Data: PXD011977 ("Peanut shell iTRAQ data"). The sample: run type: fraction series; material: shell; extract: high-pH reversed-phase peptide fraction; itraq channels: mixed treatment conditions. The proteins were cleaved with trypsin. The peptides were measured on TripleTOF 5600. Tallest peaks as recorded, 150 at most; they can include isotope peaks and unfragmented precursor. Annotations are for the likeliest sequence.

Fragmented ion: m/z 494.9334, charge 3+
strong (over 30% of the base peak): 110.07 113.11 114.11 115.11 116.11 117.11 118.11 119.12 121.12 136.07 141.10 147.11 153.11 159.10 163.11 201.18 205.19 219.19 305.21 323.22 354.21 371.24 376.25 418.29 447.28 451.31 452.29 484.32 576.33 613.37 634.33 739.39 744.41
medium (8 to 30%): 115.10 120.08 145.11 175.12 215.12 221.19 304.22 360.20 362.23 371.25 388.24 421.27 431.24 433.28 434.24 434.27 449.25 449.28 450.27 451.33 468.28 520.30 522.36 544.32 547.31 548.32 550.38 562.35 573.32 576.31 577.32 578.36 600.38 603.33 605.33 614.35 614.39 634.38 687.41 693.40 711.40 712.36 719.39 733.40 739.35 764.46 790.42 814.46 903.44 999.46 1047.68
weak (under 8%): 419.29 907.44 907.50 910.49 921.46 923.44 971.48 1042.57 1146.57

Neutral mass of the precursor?
Neutral mass = 3 × (m/z − 1.00728) = 1481.778 Da.

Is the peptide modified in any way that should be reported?
Yes. Modification(s): an iTRAQ 8-plex tag on the N-terminus.

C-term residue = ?
Arginine, R.

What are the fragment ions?
175.12 (y1 +R); 371.24 (y3 +PV); 484.32 (y4 +I); 613.37 (y5 +E); 744.41 (y6 +M); 907.50 (y7 +Y); 376.25 (b1 +[iTRAQ8plex]-A); 447.28 (b2 +A); 576.33 (b3 +E); 739.39 (b4 +Y); 999.46 (b6 +ME); 354.21 (y3-NH3); 548.32 (a3); 711.40 (a4); 971.48 (a6); 136.07 (imm Y); 305.21 (tag ion); 113.11 (reporter); 114.11 (reporter); 115.10 (reporter); 115.11 (reporter); 116.11 (reporter); 117.11 (reporter); 118.11 (reporter); 119.12 (reporter); 121.12 (reporter)

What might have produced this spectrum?
[iTRAQ8plex]-AAEYMEIPVR (99%)

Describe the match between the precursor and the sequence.
m/z calculated: 494.9358. Resulting error: -4.8 ppm.

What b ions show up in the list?
b1, b2, b3, b4 and b6.

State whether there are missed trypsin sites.
Count: 0.